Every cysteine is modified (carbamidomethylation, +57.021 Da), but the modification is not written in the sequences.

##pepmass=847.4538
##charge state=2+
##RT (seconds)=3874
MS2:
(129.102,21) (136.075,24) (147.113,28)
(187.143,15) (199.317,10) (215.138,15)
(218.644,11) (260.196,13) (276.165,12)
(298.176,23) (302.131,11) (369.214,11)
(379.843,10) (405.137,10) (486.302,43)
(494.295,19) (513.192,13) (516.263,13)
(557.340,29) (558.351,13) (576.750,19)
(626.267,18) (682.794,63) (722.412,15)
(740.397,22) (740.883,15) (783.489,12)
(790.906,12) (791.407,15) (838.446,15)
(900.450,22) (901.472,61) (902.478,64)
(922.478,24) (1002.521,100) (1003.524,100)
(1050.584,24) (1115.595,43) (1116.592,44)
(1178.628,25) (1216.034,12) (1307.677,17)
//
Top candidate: ITTAEQKEAVEAYIK (confident, 99%)
Calculated monoisotopic mass: 1692.8934 Da; Mass error: -0.2 ppm; Share of listed intensity explained: 44%; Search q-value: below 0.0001; Species: Bacillus atrophaeus; Observed mass: 1692.893 Da; Order not fixed by the main ion series: T3-A4, V10-E11, A12-Y13
Peak labels: 129.102 [y1-H2O], 136.075 [immonium Y], 147.113 [y1], 187.143 [a2], 215.138 [b2], 260.196 [y2], 298.176 [b3-H2O], 369.214 [b4-H2O], 494.295 [y4], 516.263 [b5], 722.412 [y6], 740.397 [y13 2+], 790.906 [y14 2+], 791.407 [y14 2+ M+1], 838.446 [parent-H2O 2+], 901.472 [b8], 902.478 [b8 M+1], 922.478 [y8], 1050.584 [y9], 1178.628 [y10], 1307.677 [y11]
Probable second peptide in the scan: GDADAM[Oxidation]ITGGTEAPLTR/2 at m/z 846.40, with 276.165 [y2], 486.302 [y4], 557.340 [y5], 1002.521 [y10], 1115.595 [y11]

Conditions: Organism(s): Bacillus atrophaeus ATCC 9372. Recorded for this sample: strain: ATCC 9372; material: spores; extract: SDS-PAGE single band, trypsin digest. Enzyme used for proteolysis: trypsin. Instrument: Q Exactive HF.